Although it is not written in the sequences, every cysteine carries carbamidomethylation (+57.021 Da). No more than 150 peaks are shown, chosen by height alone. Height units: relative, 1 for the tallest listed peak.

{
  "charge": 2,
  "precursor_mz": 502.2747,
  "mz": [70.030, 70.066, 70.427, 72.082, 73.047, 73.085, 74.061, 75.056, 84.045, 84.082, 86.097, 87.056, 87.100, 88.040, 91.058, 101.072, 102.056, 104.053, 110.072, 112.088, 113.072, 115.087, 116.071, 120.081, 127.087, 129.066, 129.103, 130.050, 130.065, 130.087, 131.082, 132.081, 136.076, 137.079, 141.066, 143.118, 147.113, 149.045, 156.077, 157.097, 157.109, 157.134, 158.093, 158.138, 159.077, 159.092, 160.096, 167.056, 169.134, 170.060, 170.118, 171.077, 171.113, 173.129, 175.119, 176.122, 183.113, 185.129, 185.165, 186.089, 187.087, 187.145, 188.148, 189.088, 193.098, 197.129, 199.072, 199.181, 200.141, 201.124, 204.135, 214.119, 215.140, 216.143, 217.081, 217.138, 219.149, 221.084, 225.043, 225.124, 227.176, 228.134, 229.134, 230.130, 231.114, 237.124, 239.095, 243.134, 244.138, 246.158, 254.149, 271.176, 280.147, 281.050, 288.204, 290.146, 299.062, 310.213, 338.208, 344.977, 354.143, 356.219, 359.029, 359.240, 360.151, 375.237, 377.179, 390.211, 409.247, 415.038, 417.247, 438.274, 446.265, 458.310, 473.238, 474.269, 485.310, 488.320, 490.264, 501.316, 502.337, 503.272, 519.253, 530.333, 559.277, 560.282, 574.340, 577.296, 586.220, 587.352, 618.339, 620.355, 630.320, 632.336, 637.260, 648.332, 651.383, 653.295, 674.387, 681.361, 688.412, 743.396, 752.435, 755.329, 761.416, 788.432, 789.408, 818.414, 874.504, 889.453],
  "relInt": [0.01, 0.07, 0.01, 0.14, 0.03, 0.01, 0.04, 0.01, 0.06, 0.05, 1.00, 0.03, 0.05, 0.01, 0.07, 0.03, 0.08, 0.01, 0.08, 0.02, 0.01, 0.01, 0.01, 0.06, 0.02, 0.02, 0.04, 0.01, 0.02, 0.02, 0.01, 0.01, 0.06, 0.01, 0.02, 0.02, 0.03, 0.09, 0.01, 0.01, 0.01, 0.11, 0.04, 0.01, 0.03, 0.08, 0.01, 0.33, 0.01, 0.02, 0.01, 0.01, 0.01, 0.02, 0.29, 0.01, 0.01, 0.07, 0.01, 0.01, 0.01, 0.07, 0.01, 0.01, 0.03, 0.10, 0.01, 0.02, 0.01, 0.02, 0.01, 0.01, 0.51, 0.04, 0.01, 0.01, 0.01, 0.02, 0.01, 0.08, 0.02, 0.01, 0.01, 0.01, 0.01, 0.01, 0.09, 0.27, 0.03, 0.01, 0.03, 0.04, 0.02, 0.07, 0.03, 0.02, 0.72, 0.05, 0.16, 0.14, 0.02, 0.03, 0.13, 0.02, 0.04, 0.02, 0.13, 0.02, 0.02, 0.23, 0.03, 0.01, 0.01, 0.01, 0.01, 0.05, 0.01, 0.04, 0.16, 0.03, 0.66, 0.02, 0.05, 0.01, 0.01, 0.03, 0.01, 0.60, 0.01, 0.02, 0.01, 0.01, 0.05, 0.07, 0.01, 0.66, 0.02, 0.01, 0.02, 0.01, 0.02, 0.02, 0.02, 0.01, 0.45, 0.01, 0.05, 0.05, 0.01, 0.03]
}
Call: ELLASLSDR [high]
Modifications: none; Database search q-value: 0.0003; Protein's organism: Enterobacter cloacae; Observed mass: 1002.535 Da; Residues the ladder does not order: none
Interpreted peaks: immonium L/I = 86.097, y6+ = 648.332, y5+ = 577.296, a2+ = 215.140, y7+ = 761.416, y1+ = 175.119, b2+ = 243.134, b3-H2O+ = 338.208, y4+ = 490.264, y3+ = 377.179, internal LA-CO = 157.134, b2-H2O+ = 225.124, a1+ = 102.056, internal LA = 185.129, immonium E-H2O = 84.045, immonium L/I M+1 = 87.100, y6-H2O+ = 630.320, a2+ M+1 = 216.143, y1-NH3+ = 158.093, y3-NH3+ = 360.151, b3+ = 356.219, b2+ M+1 = 244.138, internal AS = 159.077, internal LL-CO = 199.181, internal SL = 201.124, y2+ = 290.146, internal AS-H2O = 141.066, immonium R-NH3 = 112.088, y5-H2O++ = 280.147, internal SL-CO = 173.129, internal LL = 227.176, b4-H2O+ = 409.247, y1+ M+1 = 176.122, immonium D = 88.040, internal SL-H2O = 183.113, y4-NH3+ = 473.238, internal AS-CO = 131.082, y1-H2O+ = 157.109, y4-NH3++ = 237.124, y8+ = 874.504, internal LA-CO M+1 = 158.138

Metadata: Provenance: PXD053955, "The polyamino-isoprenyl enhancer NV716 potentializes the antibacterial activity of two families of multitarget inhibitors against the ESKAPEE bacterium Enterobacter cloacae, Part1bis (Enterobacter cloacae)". Material from Enterobacter cloacae was analysed. Experimental condition: strain: ATCC 23355; material: cell lysate; extract: streptavidin enrichment of click-labelled proteins. Protease used: trypsin. These spectra were measured on Q Exactive Plus. The software merged each recognised isotope cluster into one peak at charge 1.